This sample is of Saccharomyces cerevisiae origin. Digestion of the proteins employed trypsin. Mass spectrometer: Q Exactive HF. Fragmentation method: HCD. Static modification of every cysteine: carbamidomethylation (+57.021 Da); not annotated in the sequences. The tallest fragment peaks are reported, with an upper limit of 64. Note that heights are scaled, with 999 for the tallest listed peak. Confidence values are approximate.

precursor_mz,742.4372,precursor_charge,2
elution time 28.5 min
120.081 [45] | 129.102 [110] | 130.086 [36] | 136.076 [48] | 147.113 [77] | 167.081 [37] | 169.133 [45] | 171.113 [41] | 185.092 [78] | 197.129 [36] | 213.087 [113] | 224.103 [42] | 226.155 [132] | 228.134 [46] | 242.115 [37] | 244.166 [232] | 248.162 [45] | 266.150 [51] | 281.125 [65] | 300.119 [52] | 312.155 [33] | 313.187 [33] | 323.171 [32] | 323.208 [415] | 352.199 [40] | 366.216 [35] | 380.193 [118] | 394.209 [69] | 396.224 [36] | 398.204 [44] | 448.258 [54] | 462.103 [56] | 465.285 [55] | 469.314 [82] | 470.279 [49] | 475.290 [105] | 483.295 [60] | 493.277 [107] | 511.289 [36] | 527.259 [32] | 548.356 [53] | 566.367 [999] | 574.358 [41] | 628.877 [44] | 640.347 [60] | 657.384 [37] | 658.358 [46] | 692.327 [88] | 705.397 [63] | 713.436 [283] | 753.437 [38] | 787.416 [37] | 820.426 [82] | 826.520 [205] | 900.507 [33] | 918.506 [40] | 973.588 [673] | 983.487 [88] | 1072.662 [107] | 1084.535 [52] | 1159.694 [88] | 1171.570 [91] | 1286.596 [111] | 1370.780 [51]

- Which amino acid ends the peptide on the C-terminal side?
  That is lysine (K).

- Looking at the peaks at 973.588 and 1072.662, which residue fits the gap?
  The step is 99.074; valine (V) has residue mass 99.068 and matches it.

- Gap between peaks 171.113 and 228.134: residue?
  The gap comes to 57.021. The residue that fits is glycine (G), residue mass 57.021.

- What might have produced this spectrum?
  LGGPSVFIFPPKPK - 99%

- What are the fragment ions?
  147.113 [y1], 244.166 [y2], 469.314 [y4], 566.367 [y5], 713.436 [y6], 826.520 [y7], 973.588 [y8], 1072.662 [y9], 1159.694 [y10], 628.877 [y11^2], 657.384 [y12^2], 1370.780 [y13], 171.113 [b2], 228.134 [b3], 511.289 [b6], 658.358 [b7], 918.506 [b9], 129.102 [y1-H2O], 130.086 [y1-NH3], 226.155 [y2-H2O], 394.209 [b5-H2O], 493.277 [b6-H2O], 640.347 [b7-H2O], 753.437 [b8-H2O], 900.507 [b9-H2O], 483.295 [a6], 167.081 [internal PS-H2O], 185.092 [internal PS], 224.103 [internal GPS-H2O], 242.115 [internal GPS], 323.208 [internal PPK], 470.279 [internal FPPK], 120.081 [imm. F]